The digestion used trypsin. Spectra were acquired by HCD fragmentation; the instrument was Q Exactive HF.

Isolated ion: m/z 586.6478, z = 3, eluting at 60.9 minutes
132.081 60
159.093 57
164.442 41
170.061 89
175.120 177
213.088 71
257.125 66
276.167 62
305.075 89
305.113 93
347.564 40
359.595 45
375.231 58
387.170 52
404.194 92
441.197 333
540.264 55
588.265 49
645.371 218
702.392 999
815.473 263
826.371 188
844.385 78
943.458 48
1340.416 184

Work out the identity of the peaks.
y1: 175.120
y2: 276.167
y3: 375.231
y6: 645.371
y7: 702.392
y8: 815.473
b2: 257.125
b3: 404.194
b7: 844.385
b8: 943.458
b3-NH3: 387.170
b7-H2O: 826.371
internal PD: 213.088
internal PDLD: 441.197
internal PDLDV: 540.264

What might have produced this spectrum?
QQFPDLDVIGGNVVTR
Certainty: 0.99

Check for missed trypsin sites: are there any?
No, none.

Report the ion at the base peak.
Identity of m/z 702.392: y7 - the last 7 residues (GGNVVTR), charge 1+.

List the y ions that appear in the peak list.
y1, y2, y3, y6, y7 and y8.

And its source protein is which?
Inosine-5'-monophosphate dehydrogenase (SMACR_02848, A0A8S8ZTT4), residues 301 to 316.